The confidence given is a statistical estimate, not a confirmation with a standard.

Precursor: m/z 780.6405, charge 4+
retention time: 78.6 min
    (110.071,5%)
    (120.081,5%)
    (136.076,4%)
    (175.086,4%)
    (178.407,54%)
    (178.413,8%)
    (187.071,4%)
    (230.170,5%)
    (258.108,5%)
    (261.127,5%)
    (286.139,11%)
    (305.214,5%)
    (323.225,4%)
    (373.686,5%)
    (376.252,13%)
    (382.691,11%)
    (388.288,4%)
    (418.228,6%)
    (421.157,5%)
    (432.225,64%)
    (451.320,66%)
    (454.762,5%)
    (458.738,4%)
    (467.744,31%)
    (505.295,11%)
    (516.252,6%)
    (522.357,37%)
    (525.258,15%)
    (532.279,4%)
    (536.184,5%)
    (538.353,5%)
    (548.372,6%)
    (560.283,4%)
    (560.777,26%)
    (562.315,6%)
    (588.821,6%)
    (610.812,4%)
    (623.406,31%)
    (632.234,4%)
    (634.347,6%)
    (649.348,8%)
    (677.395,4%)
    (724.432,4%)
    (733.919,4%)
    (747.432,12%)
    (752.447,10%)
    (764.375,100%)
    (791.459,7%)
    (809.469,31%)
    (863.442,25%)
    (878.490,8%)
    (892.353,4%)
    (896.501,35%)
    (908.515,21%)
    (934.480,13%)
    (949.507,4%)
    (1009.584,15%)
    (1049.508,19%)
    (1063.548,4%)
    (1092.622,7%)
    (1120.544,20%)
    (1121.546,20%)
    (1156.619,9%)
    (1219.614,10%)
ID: [TMTpro]-AEGSDVAN[Deamidated]AVLDGADC[Carbamidomethyl]IM[Oxidation]LSGETAK[TMTpro] [99%]
Theoretical neutral mass: 3118.5295 Da
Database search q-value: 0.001
From protein: Pyruvate kinase PKM (PKM, P14618)
Precursor neutral mass: 3118.533 Da
Fragment ions:
451.32: y1
522.36: y2
623.41: y3
752.45: y4
809.47: y5
896.50: y6
1009.58: y7
1156.62: y8
376.25: b1
505.30: b2
562.32: b3
649.35: b4
764.38: b5
863.44: b6
934.48: b7
1049.51: b8
1120.54: b9
1219.61: b10
791.46: y5-H2O
878.49: y6-H2O
1092.62: y8-CH4SO
187.07: int EG
258.11: int AN[Deamidated]A
261.13: int IM[Oxidation]
286.14: int DVA
421.16: int C[Carbamidomethyl]IM[Oxidation]
536.18: int DC[Carbamidomethyl]IM[Oxidation]
305.21: cleaved tag
1121.55: b9 isotope

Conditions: Organism of origin: Homo sapiens. Recorded for this sample: strain: HCT116; material: cell lysate; extract: soluble fraction after 48-58 °C heat gradient; multiplexed treatments: water control, O-acetyl-ADP-ribose, ADP-ribose, nicotinamide, NAD, AMP (1 mM each). Digest: trypsin. Fragmentation by HCD; spectra measured on Orbitrap Fusion Lumos.